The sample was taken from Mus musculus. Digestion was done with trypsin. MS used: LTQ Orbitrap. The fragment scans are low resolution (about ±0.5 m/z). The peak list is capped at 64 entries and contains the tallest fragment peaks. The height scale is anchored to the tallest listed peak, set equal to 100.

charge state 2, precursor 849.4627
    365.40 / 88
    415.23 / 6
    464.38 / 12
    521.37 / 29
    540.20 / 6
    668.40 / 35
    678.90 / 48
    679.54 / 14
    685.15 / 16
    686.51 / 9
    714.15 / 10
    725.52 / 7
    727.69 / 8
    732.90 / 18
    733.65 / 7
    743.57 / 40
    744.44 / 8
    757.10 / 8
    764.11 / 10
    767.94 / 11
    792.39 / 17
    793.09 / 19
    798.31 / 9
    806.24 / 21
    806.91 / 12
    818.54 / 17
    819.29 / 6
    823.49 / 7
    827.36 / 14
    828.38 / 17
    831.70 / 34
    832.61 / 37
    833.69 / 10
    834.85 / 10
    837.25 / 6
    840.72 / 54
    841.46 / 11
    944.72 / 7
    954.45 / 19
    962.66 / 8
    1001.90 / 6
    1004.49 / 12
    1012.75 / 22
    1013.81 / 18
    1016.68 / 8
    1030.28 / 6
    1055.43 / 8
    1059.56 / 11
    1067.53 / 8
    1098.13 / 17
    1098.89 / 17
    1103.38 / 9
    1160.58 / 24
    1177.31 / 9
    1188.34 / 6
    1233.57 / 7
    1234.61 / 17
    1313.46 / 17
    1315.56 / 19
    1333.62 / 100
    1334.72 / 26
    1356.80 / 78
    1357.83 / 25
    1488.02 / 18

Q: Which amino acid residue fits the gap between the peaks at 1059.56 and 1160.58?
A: Difference 101.02, in line with threonine (T) (residue mass 101.05).

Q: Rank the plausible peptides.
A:
- LVEPVTDYLFGVPSR[+6.0201]	0.99

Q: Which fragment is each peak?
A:
| m/z | ion |
|---|---|
| 365.40 | y3 |
| 464.38 | y4 |
| 521.37 | y5 |
| 668.40 | y6 |
| 678.90 | y12^2+ |
| 743.57 | y13^2+ |
| 793.09 | y14^2+ |
| 840.72 | p-H2O^2+ |
| 944.72 | y8 |
| 1059.56 | y9 |
| 1160.58 | y10 |
| 1234.61 | b11 |
| 1333.62 | b12 |
| 1334.72 | b12 isotope |
| 1356.80 | y12 |
| 1357.83 | y12 isotope |

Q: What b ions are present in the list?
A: b11 and b12.

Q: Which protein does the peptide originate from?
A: Platelet-derived growth factor receptor beta (Pdgfrb, P05622), residues 256 to 270.

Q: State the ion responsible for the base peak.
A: The peak at m/z 1333.62 belongs to b12, i.e. the first 12 residues (LVEPVTDYLFGV), charge 1+.